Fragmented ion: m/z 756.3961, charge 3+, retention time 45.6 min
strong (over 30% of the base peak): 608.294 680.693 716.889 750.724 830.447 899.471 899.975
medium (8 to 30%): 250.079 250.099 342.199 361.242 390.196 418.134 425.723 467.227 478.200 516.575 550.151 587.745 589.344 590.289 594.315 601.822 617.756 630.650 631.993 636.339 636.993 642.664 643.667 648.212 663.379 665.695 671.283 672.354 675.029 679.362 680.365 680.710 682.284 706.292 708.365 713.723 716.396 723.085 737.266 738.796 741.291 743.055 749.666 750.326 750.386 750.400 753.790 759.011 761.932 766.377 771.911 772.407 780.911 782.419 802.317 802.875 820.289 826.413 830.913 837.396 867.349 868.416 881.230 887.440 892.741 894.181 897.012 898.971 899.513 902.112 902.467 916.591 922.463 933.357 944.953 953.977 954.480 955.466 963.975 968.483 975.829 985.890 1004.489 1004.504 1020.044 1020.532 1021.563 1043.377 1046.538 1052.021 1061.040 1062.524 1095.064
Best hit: EVLEHVEPLRPYESLDTLK (99%)
Theoretical neutral mass: 2266.1845 Da; Explained intensity: 40%; Bonds covered: 14 of 18; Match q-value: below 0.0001; Measured neutral mass: 2266.166 Da; Order not fixed by the main ion series: E1-V2, Y12-S14, L15-D16
Annotated peaks: 342.199 (b3+) | 361.242 (y3+) | 467.227 (b8++) | 589.344 (y5+) | 590.289 (b5-H2O+) | 601.822 (b10++) | 608.294 (b5+) | 642.664 (y16+++) | 680.365 (y17+++) | 716.396 (y12++) | 750.400 (precursor-H2O+++) | 750.724 (precursor-NH3+++) | 771.911 (y13-H2O++) | 772.407 (y13-NH3++) | 780.911 (y13++) | 830.447 (y14++) | 830.913 (b14-H2O++) | 887.440 (b15-H2O++) | 898.971 (y15++) | 899.471 (y15++ 13C) | 899.975 (y15++ 13C2) | 944.953 (b16-H2O++) | 953.977 (b16++) | 954.480 (y16-H2O++) | 968.483 (y8+) | 1004.504 (b17++) | 1020.044 (y17++) | 1046.538 (b9+) | 1052.021 (b18-H2O++) | 1061.040 (b18++)

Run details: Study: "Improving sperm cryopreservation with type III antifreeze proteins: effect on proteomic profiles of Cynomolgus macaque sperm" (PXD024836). Recorded for this sample: organism: Macaca fascicularis; material: sperm. The protease here was trypsin. The spectra were recorded on timsTOF Pro.